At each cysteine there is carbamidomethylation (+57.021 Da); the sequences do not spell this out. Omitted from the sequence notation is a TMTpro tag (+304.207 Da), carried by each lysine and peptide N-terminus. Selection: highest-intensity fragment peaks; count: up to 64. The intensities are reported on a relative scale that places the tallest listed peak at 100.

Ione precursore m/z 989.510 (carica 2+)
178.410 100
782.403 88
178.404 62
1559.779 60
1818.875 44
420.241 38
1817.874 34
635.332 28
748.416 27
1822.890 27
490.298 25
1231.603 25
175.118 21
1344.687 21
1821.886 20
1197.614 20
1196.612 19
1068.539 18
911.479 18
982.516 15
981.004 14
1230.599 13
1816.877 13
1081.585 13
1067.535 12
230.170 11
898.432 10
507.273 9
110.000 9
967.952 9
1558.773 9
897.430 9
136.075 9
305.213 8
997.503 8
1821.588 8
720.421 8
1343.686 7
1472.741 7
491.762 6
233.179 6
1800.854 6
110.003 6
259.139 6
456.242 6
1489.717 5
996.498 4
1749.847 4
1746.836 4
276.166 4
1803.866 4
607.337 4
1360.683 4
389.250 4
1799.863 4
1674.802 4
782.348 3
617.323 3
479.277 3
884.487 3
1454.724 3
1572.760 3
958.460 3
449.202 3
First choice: DSQLYAVDYETLTR (prob. 0.99)
Molecular formula: C81[13C]7H137N19[15N]2O30; Monoisotopic mass: 1977.0016 Da; Intensity explained: 44%; Protein's organism: Homo sapiens
Ion assignments:
* 136.075 = immonium Y
* 175.118 = y1+
* 259.139 = y2-NH3+
* 276.166 = y2+
* 305.213 = whole tag
* 389.250 = y3+
* 420.241 = b1+
* 449.202 = YAVD internal
* 479.277 = a2+
* 490.298 = y4+
* 507.273 = b2+
* 607.337 = a3+
* 617.323 = b3-H2O+
* 635.332 = b3+
* 720.421 = a4+
* 748.416 = b4+
* 782.403 = y6+
* 897.430 = y7+
* 898.432 = y7+ iso1
* 911.479 = b5+
* 982.516 = b6+
* 996.498 = y8+
* 1067.535 = y9+
* 1081.585 = b7+
* 1196.612 = b8+
* 1197.614 = b8+ iso1
* 1230.599 = y10+
* 1343.686 = y11+
* 1454.724 = y12-NH3+
* 1558.773 = y13+

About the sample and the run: Taxon: Homo sapiens. The proteins underwent trypsin digestion. Data were collected with HCD fragmentation on Orbitrap Fusion Lumos.